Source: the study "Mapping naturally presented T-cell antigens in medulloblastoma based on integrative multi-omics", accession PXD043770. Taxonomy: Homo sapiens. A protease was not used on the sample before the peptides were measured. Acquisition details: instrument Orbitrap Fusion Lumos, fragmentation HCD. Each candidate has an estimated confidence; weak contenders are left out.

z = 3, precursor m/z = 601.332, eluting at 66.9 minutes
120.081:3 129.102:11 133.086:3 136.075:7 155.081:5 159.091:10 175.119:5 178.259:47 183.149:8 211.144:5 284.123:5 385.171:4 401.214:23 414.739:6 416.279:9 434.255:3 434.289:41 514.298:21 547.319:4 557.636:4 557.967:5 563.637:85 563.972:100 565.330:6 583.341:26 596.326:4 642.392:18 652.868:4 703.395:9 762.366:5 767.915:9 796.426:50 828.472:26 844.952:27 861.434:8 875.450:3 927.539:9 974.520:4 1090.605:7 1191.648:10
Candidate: LPGETLTYVWKIPER - near certain, 99%
Modified residues: none; Theoretical neutral mass: 1800.9774 Da; Matched intensity: 72%; Residues the ladder does not order: P13-E14
Interpreted peaks: 136.075 imm Y, 155.081 PG internal, 159.091 imm W, 175.119 y1, 183.149 a2, 211.144 b2, 284.123 PGE internal, 385.171 PGET internal, 401.214 y3, 414.739 y6(2+), 514.298 y4, 563.637 y14(3+), 563.972 y14(3+) 13C, 596.326 y9(2+), 642.392 y5, 652.868 y10(2+), 703.395 y11(2+), 767.915 y12(2+), 796.426 y13(2+), 828.472 y6, 844.952 y14(2+), 875.450 b8, 927.539 y7, 974.520 b9, 1090.605 y8, 1191.648 y9